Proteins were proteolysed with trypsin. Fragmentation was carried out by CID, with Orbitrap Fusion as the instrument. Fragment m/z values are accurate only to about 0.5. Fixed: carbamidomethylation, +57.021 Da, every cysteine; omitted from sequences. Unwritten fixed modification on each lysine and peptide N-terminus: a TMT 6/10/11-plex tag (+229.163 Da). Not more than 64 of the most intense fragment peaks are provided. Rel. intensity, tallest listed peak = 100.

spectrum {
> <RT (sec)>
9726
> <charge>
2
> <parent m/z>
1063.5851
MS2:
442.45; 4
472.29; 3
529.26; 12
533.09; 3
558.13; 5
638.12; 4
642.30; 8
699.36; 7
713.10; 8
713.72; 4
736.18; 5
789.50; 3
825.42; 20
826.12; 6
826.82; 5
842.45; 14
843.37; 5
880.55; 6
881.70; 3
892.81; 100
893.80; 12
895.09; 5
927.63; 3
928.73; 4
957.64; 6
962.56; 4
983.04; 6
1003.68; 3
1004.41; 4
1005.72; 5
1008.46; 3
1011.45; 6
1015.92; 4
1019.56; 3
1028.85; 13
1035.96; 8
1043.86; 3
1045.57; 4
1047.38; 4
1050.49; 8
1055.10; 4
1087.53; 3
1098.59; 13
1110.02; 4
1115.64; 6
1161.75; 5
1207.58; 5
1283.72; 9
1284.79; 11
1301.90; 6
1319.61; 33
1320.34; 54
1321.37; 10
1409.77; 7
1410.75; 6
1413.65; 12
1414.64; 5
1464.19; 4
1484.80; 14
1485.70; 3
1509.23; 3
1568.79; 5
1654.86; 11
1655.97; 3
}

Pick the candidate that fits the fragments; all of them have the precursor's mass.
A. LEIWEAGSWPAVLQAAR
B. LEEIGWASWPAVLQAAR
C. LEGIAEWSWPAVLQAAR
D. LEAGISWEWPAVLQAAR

Option C, LEGIAEWSWPAVLQAAR. b and y ions matched: 11 for A, 12 for B, 18 for C and 11 for D.

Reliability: confident
Peak labels:
472.29	b2
529.26	b3
558.13	y5
642.30	b4
825.42	y8
842.45	b6
843.37	b6 iso1
892.81	y16^2
1011.45	y9
1087.53	a8
1098.59	y10
1115.64	b8
1283.72	b9-H2O
1284.79	y11
1413.65	y12
1414.64	y12 iso1
1484.80	y13
1485.70	y13 iso1
1568.79	b12
1654.86	y15
1655.97	y15 iso1